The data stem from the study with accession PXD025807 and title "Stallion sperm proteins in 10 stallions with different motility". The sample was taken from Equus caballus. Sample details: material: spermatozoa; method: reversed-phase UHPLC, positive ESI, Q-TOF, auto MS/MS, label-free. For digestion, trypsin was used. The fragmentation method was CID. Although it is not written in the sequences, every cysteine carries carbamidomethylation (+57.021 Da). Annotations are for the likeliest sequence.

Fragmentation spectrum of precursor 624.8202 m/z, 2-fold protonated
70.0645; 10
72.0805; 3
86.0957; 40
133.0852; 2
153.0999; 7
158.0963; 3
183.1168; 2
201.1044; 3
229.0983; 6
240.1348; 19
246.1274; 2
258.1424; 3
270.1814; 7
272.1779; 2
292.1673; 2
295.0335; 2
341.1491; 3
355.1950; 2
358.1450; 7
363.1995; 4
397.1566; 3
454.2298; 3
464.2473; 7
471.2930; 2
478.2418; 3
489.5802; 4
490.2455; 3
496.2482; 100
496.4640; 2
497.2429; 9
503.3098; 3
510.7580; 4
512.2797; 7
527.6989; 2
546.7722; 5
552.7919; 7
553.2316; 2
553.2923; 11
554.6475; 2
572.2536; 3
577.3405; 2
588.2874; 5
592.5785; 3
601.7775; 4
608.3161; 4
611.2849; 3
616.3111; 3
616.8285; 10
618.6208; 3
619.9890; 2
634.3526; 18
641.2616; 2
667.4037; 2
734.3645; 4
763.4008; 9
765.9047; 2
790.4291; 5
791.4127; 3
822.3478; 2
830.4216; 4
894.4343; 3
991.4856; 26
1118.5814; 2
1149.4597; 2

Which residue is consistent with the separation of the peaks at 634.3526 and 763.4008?
The step is 129.0482; glutamate (E) has residue mass 129.0426 and matches it.

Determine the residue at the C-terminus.
Arginine (R).

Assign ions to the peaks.
363.1995 y_3, 464.2473 y_4, 577.3405 y_5, 634.3526 y_6, 763.4008 y_7, 894.4343 y_8, 991.4856 y_9, 496.2482 y_9++, 552.7919 y_10++, 258.1424 b_3, 355.1950 b_4, 240.1348 b_3-H2O, 616.3111 p-NH3++, 358.1450 int. PME, 70.0645 Imm-P, 86.0957 Imm-L/I

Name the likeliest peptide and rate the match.
GSIPMEGLTTSR, 0.99

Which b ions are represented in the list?
b3 and b4.

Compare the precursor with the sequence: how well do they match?
Referenced to the computed m/z of 624.8163, the error is +6.3 ppm.

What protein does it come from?
Stabilizer of axonemal microtubules 1 (SAXO1, A0A5F5PLW0), residues 65 to 76.

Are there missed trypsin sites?
Zero.